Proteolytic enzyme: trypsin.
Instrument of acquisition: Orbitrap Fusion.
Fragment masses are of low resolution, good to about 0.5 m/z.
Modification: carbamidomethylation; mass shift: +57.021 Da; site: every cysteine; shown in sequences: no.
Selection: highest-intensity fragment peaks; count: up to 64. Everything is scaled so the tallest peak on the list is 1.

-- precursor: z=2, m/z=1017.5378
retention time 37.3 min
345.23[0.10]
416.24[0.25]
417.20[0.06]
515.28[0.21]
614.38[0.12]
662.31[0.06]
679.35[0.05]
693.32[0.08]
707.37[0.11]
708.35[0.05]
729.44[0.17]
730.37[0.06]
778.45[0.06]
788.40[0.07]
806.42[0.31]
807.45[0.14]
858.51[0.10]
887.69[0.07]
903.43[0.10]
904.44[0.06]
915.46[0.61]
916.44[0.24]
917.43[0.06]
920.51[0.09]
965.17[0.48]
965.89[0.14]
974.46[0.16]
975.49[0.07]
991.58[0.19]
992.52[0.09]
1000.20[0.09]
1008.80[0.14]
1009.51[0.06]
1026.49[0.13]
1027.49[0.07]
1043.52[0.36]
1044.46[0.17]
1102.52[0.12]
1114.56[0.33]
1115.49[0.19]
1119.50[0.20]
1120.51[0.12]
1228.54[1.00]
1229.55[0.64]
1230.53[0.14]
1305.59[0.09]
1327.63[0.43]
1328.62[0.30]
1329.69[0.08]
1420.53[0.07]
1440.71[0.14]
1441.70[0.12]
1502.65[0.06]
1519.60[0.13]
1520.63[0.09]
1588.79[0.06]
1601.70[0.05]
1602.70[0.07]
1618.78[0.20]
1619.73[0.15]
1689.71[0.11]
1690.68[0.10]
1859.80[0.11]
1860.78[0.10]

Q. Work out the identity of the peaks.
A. [(345.23, "y3+"), (416.24, "y4+"), (417.20, "y4+ M+1"), (515.28, "y5+"), (614.38, "y6+"), (679.35, "a6+"), (707.37, "b6+"), (708.35, "b6+ M+1"), (729.44, "y7+"), (730.37, "y7+ M+1"), (778.45, "a7+"), (788.40, "b7-H2O+"), (806.42, "b7+"), (807.45, "b7+ M+1"), (858.51, "y8+"), (887.69, "y17++"), (903.43, "b8-NH3+"), (904.44, "b8-NH3+ M+1"), (915.46, "y9+"), (916.44, "y9+ M+1"), (920.51, "b8+"), (974.46, "b9-NH3+"), (975.49, "b9-NH3+ M+1"), (991.58, "b9+"), (992.52, "b9+ M+1"), (1008.80, "p-H2O++"), (1009.51, "p-NH3++"), (1026.49, "y10-NH3+"), (1027.49, "y10-NH3+ M+1"), (1043.52, "y10+"), (1044.46, "y10+ M+1"), (1102.52, "b10-NH3+"), (1114.56, "y11+"), (1115.49, "y11+ M+1"), (1119.50, "b10+"), (1120.51, "b10+ M+1"), (1228.54, "y12+"), (1229.55, "y12+ M+1"), (1305.59, "b12+"), (1327.63, "y13+"), (1328.62, "y13+ M+1"), (1420.53, "b13+"), (1440.71, "y14+"), (1441.70, "y14+ M+1"), (1502.65, "b14-NH3+"), (1519.60, "b14+"), (1520.63, "b14+ M+1"), (1601.70, "b15-NH3+"), (1602.70, "b15-NH3+ M+1"), (1618.78, "b15+"), (1619.73, "b15+ M+1"), (1689.71, "b16+"), (1690.68, "b16+ M+1"), (1859.80, "b18+"), (1860.78, "b18+ M+1")]

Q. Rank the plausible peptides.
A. LFGEFLVNAQGEDVVAGIR
Assignment confidence: 99%

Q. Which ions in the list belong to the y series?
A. y3, y4, y5, y6, y7, y8, y9, y10, y11, y12, y13, y14 and y17.

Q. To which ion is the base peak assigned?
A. Assignment for m/z 1228.54: y12+, i.e. the last 12 residues (NAQGEDVVAGIR), charge 1+.

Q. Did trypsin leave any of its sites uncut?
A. No.